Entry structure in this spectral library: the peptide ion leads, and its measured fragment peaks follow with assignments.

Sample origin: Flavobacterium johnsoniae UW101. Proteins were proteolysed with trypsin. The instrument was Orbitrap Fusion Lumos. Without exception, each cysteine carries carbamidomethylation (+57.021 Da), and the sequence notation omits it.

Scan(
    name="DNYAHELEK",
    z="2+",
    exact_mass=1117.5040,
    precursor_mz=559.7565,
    peaks=[(110.070, 2771, "immonium H"), (129.101, 8459, "y1-H2O"), (130.085, 5554, "y1-NH3"), (136.075, 4632, "immonium Y"), (147.112, 10000, "y1"), (185.055, 2101), (202.081, 1633, "a2"), (212.066, 1474, "b2-H2O"), (230.076, 6948, "b2"), (240.133, 1296), (258.144, 4318, "y2-H2O"), (276.154, 3156, "y2"), (315.688, 1427), (338.144, 1584, "int AHE"), (363.186, 3451), (389.238, 1621, "y3"), (474.218, 1316), (491.245, 1352), (518.280, 1558, "y4"), (531.301, 4531), (551.745, 1545), (551.800, 2436), (552.297, 4063), (602.375, 3672), (630.370, 7095), (655.339, 3834, "y5"), (726.374, 4063, "y6"), (727.377, 5651), (730.276, 1540, "b6"), (730.433, 1878), (758.427, 6046), (817.461, 1782), (827.447, 1609), (845.457, 3122), (889.441, 1891, "y7"), (890.439, 2647), (946.506, 4617), (974.500, 5503), (992.512, 1832), (1015.447, 1663)]
)
Match probability: 99%